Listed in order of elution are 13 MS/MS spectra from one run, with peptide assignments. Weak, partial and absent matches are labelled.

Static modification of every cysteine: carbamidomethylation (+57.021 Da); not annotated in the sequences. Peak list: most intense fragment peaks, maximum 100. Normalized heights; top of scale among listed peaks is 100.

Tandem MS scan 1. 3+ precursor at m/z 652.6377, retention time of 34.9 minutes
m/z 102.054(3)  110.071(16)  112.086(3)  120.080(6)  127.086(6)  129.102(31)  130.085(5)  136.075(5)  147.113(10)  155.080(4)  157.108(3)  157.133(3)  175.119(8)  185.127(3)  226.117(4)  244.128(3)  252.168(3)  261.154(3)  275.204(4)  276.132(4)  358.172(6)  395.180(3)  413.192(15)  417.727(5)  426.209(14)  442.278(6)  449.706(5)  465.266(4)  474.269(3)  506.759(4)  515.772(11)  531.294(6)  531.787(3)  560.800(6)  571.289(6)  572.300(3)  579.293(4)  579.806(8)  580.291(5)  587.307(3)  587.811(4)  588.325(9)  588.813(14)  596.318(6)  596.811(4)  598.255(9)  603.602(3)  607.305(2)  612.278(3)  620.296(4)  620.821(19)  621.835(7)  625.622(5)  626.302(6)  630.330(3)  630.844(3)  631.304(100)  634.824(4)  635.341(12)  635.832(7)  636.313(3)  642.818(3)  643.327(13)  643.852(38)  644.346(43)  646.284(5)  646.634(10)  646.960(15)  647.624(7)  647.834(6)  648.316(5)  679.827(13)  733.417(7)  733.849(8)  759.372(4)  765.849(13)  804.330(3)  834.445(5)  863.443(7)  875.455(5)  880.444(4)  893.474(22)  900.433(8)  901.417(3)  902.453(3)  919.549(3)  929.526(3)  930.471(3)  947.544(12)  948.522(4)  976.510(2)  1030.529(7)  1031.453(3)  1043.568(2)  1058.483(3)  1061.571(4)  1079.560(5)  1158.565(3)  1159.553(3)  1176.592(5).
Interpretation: no confident match
Precursor neutral mass: 1954.891 Da

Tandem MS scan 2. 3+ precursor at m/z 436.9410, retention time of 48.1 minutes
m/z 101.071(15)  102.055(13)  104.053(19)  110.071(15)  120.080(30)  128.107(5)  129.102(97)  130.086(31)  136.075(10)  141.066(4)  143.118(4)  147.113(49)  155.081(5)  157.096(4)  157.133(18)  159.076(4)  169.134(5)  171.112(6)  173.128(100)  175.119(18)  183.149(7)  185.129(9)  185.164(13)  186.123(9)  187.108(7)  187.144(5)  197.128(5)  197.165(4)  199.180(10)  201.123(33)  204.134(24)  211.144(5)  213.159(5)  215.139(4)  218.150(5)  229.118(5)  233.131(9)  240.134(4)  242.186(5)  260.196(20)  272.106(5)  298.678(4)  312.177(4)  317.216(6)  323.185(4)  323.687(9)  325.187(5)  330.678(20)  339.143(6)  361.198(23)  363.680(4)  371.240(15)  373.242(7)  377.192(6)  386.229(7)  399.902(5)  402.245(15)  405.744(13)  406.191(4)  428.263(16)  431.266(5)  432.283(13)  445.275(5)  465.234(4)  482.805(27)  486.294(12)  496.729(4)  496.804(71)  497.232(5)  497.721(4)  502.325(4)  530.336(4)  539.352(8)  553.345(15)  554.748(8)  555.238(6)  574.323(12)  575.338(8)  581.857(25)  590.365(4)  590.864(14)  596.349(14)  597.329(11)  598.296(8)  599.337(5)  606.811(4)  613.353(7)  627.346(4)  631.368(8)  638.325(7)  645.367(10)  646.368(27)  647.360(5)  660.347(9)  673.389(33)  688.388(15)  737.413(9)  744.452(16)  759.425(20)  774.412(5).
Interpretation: RIRPIINEIGK
Probability: 80%
Other possibilities: something unlisted (confidence 20%)
Precursor neutral mass: 1307.801 Da
Peak labels: 147.113 y1; 204.134 y2; 317.216 y3; 673.389 y6; 432.283 b7^2; 496.804 b8^2; 553.345 b9^2; 581.857 b10^2; 129.102 y1-H2O; 130.086 y1-NH3; 186.123 y2-H2O; 187.108 y2-NH3; 431.266 precursor-NH3^3; 102.055 immonium E

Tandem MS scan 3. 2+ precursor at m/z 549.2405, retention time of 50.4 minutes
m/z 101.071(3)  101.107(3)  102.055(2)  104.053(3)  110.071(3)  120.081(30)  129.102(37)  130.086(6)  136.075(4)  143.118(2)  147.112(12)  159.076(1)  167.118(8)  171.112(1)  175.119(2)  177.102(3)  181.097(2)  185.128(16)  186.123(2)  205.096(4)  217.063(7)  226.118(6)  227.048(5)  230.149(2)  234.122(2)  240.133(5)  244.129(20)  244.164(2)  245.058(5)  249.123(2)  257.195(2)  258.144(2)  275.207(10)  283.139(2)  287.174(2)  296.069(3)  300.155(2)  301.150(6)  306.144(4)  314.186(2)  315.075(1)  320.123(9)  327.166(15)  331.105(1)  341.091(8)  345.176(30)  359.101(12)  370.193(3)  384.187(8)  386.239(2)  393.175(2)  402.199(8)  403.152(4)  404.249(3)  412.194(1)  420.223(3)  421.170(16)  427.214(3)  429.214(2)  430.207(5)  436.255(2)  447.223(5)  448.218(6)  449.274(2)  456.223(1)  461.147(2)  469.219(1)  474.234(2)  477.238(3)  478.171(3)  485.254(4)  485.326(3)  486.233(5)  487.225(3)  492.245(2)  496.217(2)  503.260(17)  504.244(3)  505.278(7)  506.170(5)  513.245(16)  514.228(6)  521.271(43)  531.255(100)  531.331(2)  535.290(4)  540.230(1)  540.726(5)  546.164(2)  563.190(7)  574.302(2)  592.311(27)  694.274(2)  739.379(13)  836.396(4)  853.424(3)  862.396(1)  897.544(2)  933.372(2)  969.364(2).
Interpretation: no confident match
Precursor neutral mass: 1096.466 Da

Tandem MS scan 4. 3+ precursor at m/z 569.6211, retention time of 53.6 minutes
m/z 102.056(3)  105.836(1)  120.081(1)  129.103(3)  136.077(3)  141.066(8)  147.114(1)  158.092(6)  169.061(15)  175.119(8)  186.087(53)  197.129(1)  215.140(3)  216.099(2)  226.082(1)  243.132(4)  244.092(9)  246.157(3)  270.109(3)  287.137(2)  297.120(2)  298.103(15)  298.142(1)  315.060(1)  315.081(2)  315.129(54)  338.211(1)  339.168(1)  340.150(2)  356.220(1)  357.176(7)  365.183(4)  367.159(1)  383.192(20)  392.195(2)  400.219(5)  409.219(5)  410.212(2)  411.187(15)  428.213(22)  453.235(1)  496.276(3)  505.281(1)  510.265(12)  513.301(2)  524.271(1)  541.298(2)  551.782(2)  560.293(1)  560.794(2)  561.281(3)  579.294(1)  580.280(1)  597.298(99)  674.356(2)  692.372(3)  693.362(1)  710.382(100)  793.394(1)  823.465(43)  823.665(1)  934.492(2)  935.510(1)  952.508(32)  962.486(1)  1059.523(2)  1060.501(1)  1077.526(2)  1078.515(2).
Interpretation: no peptide assigned
Precursor neutral mass: 1705.841 Da
Part of the spectrum fits: ANELISTYAR, charge 2, m/z 569.30; its peaks: 175.119 y1; 186.087 b2; 246.157 y2; 315.129 b3; 409.219 y3; 428.213 b4; 510.265 y4; 541.298 b5; 597.298 y5; 710.382 y6; 823.465 y7; 952.508 y8

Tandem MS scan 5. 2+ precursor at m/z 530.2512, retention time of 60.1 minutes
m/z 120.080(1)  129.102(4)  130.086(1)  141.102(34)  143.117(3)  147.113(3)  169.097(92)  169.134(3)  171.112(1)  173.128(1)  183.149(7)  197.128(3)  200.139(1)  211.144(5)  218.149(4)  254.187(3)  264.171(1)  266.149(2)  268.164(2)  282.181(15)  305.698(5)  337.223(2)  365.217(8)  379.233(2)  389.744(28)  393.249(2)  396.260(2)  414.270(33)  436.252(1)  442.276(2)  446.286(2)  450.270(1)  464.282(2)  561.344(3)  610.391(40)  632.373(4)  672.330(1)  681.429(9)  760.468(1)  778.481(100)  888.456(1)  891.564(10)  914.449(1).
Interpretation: no confident match
Precursor neutral mass: 1058.488 Da
Part of the spectrum fits: APIPAPVPVAK, charge 2, m/z 530.33; its peaks: 147.113 y1; 169.097 b2; 218.149 y2; 282.181 b3; 379.233 b4; 414.270 y4; 450.270 b5; 610.391 y6; 681.429 y7; 778.481 y8; 891.564 y9

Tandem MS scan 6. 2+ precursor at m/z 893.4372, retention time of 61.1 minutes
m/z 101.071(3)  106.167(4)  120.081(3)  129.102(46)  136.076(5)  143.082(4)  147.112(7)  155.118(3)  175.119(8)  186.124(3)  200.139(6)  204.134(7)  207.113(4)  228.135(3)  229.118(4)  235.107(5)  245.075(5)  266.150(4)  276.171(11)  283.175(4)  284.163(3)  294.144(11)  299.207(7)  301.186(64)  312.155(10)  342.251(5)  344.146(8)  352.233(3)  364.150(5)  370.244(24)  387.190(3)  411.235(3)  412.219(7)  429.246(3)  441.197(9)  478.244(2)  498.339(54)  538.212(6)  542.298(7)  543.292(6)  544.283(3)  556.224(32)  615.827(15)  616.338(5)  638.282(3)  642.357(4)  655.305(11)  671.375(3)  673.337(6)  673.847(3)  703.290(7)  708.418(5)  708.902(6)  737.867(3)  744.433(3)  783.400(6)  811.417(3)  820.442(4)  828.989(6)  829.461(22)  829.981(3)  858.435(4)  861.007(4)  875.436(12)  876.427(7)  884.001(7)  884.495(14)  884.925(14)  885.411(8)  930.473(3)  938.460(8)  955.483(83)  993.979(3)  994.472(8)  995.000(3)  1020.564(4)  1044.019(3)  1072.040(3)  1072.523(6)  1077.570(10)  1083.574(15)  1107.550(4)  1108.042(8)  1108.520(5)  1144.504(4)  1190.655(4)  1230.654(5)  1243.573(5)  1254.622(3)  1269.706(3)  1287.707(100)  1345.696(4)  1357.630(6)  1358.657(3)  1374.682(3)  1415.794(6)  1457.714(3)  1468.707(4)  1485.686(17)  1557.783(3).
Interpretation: no reliable match
Precursor neutral mass: 1784.860 Da

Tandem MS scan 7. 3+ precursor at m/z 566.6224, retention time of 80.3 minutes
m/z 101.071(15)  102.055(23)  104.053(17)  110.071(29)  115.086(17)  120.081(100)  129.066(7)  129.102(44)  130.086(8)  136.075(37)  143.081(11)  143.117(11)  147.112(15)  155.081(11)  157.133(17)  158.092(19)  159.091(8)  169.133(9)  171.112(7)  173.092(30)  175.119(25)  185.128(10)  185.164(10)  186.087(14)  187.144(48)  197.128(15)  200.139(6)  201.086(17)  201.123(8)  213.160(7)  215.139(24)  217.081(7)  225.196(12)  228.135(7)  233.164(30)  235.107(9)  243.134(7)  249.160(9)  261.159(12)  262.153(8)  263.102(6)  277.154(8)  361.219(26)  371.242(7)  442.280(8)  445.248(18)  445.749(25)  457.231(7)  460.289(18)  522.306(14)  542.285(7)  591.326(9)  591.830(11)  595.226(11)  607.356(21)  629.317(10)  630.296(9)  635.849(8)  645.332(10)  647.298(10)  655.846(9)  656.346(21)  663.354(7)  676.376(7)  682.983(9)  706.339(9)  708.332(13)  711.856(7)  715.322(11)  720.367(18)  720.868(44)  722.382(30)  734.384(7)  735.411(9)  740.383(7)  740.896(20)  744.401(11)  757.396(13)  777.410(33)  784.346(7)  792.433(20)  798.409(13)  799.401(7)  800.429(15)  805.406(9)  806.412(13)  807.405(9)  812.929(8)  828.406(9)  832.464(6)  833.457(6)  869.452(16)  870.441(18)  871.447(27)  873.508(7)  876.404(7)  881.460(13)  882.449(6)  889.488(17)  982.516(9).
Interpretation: no peptide assigned
Precursor neutral mass: 1696.845 Da

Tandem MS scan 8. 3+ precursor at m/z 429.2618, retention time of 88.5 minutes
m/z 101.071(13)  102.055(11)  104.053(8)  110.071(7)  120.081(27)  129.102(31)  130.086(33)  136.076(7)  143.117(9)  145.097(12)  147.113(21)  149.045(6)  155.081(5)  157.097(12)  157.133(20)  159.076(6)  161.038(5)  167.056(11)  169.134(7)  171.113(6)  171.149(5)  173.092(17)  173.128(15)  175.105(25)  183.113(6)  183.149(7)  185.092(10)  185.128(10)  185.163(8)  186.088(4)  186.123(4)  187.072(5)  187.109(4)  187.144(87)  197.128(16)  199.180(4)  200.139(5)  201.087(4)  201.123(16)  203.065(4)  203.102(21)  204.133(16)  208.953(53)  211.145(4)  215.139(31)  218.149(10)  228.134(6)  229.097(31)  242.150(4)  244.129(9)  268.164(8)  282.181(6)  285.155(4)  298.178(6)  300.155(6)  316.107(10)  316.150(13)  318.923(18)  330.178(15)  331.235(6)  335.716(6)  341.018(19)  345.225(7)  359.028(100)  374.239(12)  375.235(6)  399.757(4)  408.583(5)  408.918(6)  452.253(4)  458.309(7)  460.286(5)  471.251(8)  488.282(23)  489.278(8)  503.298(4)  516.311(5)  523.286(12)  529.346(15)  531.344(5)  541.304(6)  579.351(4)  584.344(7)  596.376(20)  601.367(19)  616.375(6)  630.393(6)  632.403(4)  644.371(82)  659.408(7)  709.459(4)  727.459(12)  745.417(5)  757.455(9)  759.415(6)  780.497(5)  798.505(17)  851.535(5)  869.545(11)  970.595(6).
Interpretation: none found
Precursor neutral mass: 1284.764 Da

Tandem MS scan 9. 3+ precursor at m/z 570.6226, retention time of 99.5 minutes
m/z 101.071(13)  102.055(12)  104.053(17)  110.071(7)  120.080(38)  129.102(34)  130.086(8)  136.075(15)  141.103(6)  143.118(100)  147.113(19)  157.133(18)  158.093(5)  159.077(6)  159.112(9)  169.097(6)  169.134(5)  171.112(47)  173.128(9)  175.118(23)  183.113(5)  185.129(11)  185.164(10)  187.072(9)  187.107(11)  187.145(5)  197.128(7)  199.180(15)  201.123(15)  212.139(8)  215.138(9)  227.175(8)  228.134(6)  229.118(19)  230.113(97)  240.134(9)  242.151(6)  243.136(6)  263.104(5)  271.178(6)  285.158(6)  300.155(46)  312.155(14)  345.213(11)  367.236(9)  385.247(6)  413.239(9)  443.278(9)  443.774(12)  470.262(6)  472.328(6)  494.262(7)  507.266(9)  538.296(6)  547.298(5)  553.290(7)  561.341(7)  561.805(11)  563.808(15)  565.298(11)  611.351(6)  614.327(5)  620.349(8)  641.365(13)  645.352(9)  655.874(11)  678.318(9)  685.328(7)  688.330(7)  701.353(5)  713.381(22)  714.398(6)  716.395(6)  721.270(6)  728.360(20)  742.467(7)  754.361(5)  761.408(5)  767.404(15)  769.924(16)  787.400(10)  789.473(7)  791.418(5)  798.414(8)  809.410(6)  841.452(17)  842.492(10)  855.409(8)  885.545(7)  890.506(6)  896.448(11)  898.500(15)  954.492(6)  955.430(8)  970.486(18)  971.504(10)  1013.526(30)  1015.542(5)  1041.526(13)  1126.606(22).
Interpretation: not identified
Precursor neutral mass: 1708.846 Da

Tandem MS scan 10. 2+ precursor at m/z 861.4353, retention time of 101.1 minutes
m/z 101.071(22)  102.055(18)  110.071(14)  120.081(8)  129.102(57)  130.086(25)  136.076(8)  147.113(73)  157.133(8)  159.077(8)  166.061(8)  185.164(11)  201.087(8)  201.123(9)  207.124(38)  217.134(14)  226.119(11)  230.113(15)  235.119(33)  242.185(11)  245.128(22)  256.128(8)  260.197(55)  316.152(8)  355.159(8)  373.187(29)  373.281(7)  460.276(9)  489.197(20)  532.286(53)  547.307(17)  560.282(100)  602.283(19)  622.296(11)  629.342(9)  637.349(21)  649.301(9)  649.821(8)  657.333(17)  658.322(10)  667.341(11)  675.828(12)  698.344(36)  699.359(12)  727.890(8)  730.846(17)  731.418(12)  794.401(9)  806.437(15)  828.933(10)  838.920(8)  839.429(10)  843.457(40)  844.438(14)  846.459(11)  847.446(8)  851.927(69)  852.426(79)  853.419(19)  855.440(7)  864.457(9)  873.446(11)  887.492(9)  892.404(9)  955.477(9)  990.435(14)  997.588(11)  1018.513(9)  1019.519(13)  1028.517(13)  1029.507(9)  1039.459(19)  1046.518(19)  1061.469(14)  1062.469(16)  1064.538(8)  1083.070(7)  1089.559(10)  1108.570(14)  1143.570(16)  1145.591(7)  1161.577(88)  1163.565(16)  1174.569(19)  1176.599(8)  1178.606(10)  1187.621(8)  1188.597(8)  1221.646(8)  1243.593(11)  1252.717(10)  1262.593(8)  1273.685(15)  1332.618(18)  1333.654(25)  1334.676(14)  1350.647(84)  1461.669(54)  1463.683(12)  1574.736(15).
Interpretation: no reliable match
Precursor neutral mass: 1720.856 Da

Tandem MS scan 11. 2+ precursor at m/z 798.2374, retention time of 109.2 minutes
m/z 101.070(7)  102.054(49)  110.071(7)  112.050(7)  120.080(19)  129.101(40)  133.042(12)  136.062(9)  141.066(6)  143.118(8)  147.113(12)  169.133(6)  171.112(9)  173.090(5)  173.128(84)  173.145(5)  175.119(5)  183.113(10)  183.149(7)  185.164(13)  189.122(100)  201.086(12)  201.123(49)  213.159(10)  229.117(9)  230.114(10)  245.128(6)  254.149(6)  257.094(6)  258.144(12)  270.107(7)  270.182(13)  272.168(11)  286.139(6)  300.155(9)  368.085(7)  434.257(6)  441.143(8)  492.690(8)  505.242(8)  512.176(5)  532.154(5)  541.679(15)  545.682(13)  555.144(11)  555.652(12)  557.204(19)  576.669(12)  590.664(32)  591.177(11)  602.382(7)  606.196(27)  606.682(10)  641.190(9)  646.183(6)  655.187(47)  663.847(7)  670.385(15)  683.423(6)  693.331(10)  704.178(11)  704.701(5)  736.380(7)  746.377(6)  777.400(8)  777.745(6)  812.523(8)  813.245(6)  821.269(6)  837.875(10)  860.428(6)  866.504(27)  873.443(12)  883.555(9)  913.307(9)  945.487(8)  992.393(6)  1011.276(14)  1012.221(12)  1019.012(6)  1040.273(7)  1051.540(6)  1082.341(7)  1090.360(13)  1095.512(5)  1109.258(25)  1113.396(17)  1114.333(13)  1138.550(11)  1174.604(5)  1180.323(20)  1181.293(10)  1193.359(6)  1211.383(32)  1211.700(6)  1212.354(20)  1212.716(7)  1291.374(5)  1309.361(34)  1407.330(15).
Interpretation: no confident match
Precursor neutral mass: 1594.460 Da

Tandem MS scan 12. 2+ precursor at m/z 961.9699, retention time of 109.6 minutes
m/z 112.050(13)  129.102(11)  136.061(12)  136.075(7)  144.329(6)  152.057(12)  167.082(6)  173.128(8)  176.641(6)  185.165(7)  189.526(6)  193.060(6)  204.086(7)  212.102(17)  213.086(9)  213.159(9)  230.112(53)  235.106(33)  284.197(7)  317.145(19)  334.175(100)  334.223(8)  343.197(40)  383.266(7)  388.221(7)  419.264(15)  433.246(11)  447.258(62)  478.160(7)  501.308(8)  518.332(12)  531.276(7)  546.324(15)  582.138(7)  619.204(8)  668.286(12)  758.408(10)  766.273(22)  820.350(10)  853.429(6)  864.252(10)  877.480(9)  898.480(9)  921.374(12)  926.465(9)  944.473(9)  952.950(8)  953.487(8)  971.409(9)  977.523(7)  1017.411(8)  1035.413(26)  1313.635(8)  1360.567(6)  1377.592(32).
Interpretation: AYVLVPEMTVTM[+15.9949]DNPNL
Probability: 70%
Other possibilities: AYVLVPEM[+15.9949]TVTMDNPNL (confidence 10%); something unlisted (confidence 20%)
Precursor neutral mass: 1921.925 Da
Peak labels, assuming the first: 343.197 y3; 820.350 y7; 1377.592 y12; 235.106 b2; 334.175 b3; 447.258 b4; 546.324 b5; 1360.567 y12-NH3; 419.264 a4; 518.332 a5; 952.950 precursor-H2O^2; 478.160 int(TM[+15.9949]DN); 136.075 immonium Y

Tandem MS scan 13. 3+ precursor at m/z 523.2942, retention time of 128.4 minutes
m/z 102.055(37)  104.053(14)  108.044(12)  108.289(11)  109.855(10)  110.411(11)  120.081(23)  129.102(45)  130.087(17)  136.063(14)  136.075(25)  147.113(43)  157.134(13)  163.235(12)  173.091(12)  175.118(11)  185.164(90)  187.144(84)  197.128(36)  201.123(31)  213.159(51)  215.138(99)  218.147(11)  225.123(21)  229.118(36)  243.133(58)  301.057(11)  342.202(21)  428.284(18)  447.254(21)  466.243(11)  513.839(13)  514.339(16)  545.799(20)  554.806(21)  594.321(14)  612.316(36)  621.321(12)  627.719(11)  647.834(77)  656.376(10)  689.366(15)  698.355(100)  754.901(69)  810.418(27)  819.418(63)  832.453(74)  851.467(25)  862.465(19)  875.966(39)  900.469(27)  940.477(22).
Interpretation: no reliable match
Precursor neutral mass: 1566.861 Da

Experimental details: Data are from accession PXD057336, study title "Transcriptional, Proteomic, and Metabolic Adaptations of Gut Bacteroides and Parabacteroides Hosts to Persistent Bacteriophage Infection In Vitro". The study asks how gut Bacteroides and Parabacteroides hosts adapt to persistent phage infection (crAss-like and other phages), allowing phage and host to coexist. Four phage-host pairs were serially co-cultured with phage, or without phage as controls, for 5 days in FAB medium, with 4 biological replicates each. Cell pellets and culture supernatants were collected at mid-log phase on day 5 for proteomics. The enzyme used for digestion was trypsin. Data were collected with HCD fragmentation on Orbitrap Exploris 480.